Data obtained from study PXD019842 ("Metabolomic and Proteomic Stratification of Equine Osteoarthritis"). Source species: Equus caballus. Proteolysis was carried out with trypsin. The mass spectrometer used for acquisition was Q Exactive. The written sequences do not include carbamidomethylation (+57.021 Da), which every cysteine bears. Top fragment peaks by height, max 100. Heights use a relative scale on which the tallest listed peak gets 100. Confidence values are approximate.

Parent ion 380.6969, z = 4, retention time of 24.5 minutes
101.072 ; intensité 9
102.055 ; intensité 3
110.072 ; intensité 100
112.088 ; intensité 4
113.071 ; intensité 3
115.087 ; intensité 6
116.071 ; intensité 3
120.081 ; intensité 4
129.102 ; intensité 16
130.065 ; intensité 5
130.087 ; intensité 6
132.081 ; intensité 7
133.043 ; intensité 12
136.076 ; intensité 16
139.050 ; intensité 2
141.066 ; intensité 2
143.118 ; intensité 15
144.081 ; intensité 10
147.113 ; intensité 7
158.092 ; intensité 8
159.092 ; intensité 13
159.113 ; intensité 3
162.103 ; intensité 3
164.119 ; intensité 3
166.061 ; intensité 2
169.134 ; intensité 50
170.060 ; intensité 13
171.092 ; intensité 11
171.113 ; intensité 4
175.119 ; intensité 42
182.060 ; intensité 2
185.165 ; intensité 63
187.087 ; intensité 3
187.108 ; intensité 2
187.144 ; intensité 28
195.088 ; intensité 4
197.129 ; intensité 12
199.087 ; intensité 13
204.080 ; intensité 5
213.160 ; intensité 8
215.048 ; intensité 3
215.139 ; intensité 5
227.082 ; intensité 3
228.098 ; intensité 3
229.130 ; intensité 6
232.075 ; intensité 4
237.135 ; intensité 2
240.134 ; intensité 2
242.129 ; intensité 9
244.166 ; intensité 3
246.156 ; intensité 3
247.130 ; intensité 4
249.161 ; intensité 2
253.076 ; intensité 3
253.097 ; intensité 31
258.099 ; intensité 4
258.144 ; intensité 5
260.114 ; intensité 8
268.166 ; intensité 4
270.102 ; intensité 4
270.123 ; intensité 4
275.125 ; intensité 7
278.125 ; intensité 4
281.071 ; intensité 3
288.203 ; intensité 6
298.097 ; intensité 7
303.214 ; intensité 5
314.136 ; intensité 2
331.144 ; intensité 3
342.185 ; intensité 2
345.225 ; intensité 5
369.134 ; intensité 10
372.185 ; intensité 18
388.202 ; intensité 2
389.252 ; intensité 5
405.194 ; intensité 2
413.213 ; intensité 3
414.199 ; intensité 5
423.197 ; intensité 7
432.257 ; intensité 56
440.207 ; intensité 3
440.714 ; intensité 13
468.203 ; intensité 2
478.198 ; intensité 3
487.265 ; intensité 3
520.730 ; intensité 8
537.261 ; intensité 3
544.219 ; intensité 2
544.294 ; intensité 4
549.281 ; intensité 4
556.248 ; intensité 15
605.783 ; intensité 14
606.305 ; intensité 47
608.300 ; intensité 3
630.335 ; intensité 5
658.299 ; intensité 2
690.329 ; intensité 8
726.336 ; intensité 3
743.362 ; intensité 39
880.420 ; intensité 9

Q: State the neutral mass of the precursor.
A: 1518.758 Da, from (m/z − 1.00728) × 4.

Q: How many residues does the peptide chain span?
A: It has 13 residues.

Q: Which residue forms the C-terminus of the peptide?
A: R, arginine.

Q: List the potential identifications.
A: LVPVACHHGCTLR
Match probability: 0.99

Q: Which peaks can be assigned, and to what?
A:
175.119,y1
288.203,y2
389.252,y3
549.281,y4
606.305,y5
743.362,y6
372.185,y6(2+)
880.420,y7
440.714,y7(2+)
520.730,y8(2+)
556.248,y9(2+)
605.783,y10(2+)
213.160,b2
158.092,y1-NH3
726.336,y6-NH3
185.165,a2
143.118,internal-VA-CO
169.134,internal-VP-CO
171.113,internal-VA
187.144,internal-TL-CO
195.088,internal-HG
197.129,internal-VP
204.080,internal-AC-CO
215.139,internal-TL
232.075,internal-AC
247.130,internal-HH-CO
268.166,internal-PVA
270.102,internal-CH-CO
275.125,internal-HH
298.097,internal-CH
331.144,internal-VAC
369.134,internal-ACH
468.203,internal-VACH
110.072,H immonium
112.088,R-NH3 immonium
133.043,C(cam) immonium

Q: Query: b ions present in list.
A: b2.

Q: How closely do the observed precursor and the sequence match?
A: The calculated m/z is 380.6960, so the error is +2.4 ppm.

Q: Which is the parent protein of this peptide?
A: Milk fat globule EGF and factor V/VIII domain containing (MFGE8, F7B0S3), residues 322 to 334 (shared; other genes: 1).

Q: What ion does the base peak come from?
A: m/z 110.072: H immonium, the immonium ion of histidine.